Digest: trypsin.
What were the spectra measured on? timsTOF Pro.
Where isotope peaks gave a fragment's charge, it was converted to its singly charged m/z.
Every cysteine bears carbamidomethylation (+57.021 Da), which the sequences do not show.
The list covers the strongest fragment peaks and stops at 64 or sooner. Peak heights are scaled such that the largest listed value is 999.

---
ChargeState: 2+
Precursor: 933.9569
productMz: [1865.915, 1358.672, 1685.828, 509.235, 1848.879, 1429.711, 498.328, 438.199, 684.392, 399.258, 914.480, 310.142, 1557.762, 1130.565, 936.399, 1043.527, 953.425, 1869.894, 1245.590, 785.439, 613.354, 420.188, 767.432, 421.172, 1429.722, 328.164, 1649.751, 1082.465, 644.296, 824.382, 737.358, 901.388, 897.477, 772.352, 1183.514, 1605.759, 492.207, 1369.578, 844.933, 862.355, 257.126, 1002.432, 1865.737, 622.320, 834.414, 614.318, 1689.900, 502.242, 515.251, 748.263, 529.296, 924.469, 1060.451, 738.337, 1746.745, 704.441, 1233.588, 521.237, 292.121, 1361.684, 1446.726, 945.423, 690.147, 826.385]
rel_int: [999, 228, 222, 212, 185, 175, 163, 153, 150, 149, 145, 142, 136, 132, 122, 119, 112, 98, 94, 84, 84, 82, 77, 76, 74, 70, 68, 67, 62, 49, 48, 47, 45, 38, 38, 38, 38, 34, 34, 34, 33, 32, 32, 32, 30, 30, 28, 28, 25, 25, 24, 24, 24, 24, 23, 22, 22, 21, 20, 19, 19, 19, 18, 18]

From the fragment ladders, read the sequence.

Neutral precursor mass: 1865.899 Da, from m/z 933.9569 at charge 2+.

Here is the y series, read from the C-terminus and starting from water plus a proton (19.018):
y2 310.142: +291.124 = possibly Q + Y (order not shown)
y3 438.199: +128.057 = Q
y4 509.235: +71.036 = A
y5 622.320: +113.085 = L/I
y6 737.358: +115.038 = D
y7 824.382: +87.024 = S
y8 953.425: +129.043 = E
y9 1082.465: +129.040 = E
y10 1183.514: +101.049 = T
y ion 1369.578: +186.064 = possibly W, or A + D, or E + G (order not shown)
Gap from the last y ion to MH+: 497.33 = a gap, left open

In the b series, reading runs from the N-terminus and begins at a proton (1.007):
b ion 399.258: +398.251 = a gap, left open
b ion 498.328: +99.070 = V
b ion 613.354: +115.026 = D
b ion 684.392: +71.038 = A
b ion 785.439: +101.047 = T
b ion 914.480: +129.041 = E
b ion 1043.527: +129.047 = E
b ion 1130.565: +87.038 = S
b ion 1245.590: +115.025 = D
b ion 1358.672: +113.082 = L/I
b ion 1429.711: +71.039 = A
b ion 1557.762: +128.051 = Q
b ion 1685.828: +128.066 = Q
Going from the last b ion to the whole peptide (MH+ minus water): 163.07 = Y

These singly charged ions give only part of the sequence: [gap 398.251]VDATEESDLAQQY. L stands for leucine or isoleucine, which have the same mass.

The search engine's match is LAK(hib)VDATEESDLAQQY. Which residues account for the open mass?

398.251: LAK(hib), 398.253 by calculation
Peptide mass: 1865.889 Da (calculated).

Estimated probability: 0.90
What each peak is: int. QQ = 257.126 | y2 = 310.142 | int. AQQ = 328.164 | b3 = 399.258 | y3-H2O = 420.188 | y3-NH3 = 421.172 | y3 = 438.199 | y4-NH3 = 492.207 | b4 = 498.328 | y4 = 509.235 | b5 = 613.354 | y5 = 622.320 | b6 = 684.392 | y6 = 737.358 | b7-H2O = 767.432 | b7 = 785.439 | y7 = 824.382 | b15-H2O++ = 834.414 | b8 = 914.480 | y8-NH3 = 936.399 | y8 = 953.425 | b9 = 1043.527 | y9 = 1082.465 | b10 = 1130.565 | y10 = 1183.514 | b11 = 1245.590 | b12 = 1358.672 | y12 = 1369.578 | b13 = 1429.711 | b14 = 1557.762 | b15 = 1685.828